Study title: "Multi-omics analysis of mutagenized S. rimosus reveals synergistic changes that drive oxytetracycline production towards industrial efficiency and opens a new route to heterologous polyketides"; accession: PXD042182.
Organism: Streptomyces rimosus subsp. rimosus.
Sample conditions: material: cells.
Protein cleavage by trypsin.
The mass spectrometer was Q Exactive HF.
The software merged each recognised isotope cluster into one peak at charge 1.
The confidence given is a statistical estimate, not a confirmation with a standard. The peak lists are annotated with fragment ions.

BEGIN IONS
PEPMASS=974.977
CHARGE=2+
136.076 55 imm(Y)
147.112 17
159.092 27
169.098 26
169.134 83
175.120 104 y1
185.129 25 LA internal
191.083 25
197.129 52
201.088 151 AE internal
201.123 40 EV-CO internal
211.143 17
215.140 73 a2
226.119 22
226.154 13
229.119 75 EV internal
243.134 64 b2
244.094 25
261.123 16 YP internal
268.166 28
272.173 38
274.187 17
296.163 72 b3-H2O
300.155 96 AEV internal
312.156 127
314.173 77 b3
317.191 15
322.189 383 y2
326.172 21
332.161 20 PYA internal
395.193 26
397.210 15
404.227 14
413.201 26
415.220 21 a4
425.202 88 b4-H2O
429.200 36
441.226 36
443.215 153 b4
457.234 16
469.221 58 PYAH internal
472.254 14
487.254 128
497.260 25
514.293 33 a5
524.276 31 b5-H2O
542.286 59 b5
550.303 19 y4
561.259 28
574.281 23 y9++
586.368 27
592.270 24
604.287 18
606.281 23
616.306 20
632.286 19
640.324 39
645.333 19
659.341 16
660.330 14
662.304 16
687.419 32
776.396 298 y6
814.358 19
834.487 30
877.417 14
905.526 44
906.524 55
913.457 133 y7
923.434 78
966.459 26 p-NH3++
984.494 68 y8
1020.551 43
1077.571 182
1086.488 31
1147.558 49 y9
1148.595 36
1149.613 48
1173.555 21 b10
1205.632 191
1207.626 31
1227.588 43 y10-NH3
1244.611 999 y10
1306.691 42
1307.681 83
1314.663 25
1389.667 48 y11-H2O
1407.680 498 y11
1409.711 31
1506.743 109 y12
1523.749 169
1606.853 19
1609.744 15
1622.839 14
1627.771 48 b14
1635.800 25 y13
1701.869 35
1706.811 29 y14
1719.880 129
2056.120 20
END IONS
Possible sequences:
#1 ELAEVYPYAHPELDFR (prob. 99%)
Modifications: none
Chemical formula: C91H129N21O27
Monoisotopic mass: 1947.9367 Da
Explained intensity: 62%
Protein: Endonuclease III (pdg, A0ABY3Z225)
Protein positions: 197-212
Observed mass: 1947.939 Da
Stretches of unproven order: E1-L2, P11-E12, L13-D14